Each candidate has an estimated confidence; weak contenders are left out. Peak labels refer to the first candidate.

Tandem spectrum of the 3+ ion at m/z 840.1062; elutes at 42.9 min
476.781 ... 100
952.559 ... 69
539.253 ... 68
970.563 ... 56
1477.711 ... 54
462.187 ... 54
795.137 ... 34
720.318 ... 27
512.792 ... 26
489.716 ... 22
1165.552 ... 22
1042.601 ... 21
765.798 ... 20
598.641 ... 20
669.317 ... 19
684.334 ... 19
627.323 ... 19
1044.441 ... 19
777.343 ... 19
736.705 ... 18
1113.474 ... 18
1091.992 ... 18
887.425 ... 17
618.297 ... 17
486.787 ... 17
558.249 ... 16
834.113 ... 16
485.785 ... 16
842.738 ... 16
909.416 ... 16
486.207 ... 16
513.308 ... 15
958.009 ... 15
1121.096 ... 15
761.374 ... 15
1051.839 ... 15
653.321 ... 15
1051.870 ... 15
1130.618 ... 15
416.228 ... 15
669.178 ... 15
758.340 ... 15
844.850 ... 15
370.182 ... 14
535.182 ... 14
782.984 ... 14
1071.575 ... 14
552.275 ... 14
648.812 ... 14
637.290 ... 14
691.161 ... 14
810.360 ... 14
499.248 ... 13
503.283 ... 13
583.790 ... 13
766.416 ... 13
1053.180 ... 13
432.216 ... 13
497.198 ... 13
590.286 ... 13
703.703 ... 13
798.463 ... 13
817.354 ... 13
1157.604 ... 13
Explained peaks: 970.563 -> y10, 485.785 -> y10^2+, 798.463 -> y16^2+, 462.187 -> b5, 1477.711 -> b14, 952.559 -> y10-18, 476.781 -> y10-18^2+, 512.792 -> y11-17^2+, 1121.096 -> y22-18^2+, 720.318 -> b7-18, 777.343 -> b8-18, 834.113 -> p-18^3+
Interpretation: TSADSLYGQLQAEIAPGLTVTGGLR [low, 60%]
Measured neutral mass: 2517.297 Da

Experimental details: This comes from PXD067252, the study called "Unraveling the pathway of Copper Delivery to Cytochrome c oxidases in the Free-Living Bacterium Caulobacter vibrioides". The origin of the sample is Caulobacter vibrioides NA1000. Sample conditions: strain: NA1000; material: whole cells. Protease for the digest: trypsin. Data were collected on timsTOF Pro.